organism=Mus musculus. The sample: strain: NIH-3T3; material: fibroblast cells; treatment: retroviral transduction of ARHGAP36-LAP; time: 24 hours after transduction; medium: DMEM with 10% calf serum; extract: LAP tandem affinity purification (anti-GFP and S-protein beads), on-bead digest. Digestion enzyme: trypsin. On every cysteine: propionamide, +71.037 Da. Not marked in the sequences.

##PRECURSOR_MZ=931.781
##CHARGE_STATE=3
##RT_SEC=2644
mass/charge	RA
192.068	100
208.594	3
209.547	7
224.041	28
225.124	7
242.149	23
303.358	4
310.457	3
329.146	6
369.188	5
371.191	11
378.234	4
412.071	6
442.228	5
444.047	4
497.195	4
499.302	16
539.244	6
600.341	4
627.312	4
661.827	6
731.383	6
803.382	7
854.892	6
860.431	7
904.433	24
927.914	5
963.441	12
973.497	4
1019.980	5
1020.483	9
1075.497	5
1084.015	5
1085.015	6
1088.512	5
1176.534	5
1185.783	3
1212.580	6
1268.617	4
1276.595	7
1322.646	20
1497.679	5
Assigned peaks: {"499.302": "y4", "600.341": "y5", "731.383": "y6", "860.431": "y7", "973.497": "y8", "1322.646": "y11", "661.827": "y11²⁺", "927.914": "y15²⁺", "963.441": "y16²⁺", "1019.980": "y17²⁺", "1084.015": "y18²⁺", "1276.595": "y22²⁺", "242.149": "b2", "371.191": "b3", "442.228": "b4", "627.312": "b6", "854.892": "y14-NH3²⁺", "1075.497": "y18-NH3²⁺", "225.124": "b2-NH3", "539.244": "b5-NH3", "329.146": "int(QEA)", "1020.483": "y17²⁺+i"}
Sequence: LQEANAQLAEQTCPHDLEMTPVQR - 99%
Modifications: only the fixed ones
Formula: C116H189N35O41S2
Theoretical neutral mass: 2792.3222 Da
Matched intensity: 44%
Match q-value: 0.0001
Protein: Lethal(2) giant larvae protein homolog 1 (Llgl1, Q80Y17)
Location: 684-707
Organism: Mus musculus
Precursor neutral mass: 2792.321 Da
Order taken from the database: L1-Q2, N5-A6, E10-C13, P14-D16, P21-R24